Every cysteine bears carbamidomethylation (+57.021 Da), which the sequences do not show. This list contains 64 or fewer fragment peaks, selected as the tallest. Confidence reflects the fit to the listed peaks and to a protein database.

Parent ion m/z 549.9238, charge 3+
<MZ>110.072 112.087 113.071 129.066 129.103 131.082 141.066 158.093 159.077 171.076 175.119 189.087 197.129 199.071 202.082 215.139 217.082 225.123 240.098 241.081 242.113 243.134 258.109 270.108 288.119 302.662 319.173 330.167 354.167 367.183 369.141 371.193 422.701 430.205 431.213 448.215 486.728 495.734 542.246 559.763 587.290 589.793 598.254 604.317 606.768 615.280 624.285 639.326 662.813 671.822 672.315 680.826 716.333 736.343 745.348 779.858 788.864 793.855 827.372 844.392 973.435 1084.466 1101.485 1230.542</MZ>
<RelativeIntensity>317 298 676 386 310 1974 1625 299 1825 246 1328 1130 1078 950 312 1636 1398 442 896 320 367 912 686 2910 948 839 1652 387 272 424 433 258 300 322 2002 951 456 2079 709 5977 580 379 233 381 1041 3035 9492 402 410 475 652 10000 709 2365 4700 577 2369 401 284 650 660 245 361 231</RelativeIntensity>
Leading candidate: ASELEQEQEREGSR
P(correct): 99%
Could also be: nothing close
Modified residues: none
Calculated mass: 1646.7496 Da
Precursor mass error: -0.0 ppm
Backbone bonds with an ion: 12 of 13
Peak labels:
  112.09 Imm-R-NH3
  131.08 a2
  141.07 b2-H2O
  158.09 y1-NH3
  159.08 b2
  175.12 y1
  189.09 int SE-CO
  199.07 int SE-H2O
  215.14 int EL-CO
  217.08 int SE
  225.12 int EL-H2O
  240.10 int EQ-H2O
  243.13 int EL
  258.11 int EQ
  270.11 b3-H2O
  288.12 b3
  302.66 y5 2+
  319.17 y3
  330.17 int SEL
  367.18 y6 2+
  371.19 int LEQ
  422.70 y7-NH3 2+
  430.21 y4-H2O
  431.21 y7 2+
  448.22 y4
  486.73 y8-H2O 2+
  495.73 y8 2+
  559.76 y9 2+
  587.29 y5-NH3
  604.32 y5
  615.28 y10-H2O 2+
  624.29 y10 2+
  671.82 y11-H2O 2+
  672.32 y11-NH3 2+
  680.83 y11 2+
  716.33 y6-NH3
  736.34 y12-H2O 2+
  745.35 y12 2+
  779.86 y13-H2O 2+
  788.86 y13 2+
  844.39 y7-NH3
  973.44 y8-NH3
  1101.49 y9-NH3
  1230.54 y10-NH3

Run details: Sample conditions: run type: standard. These are HCD spectra. The peptides are synthetic standards.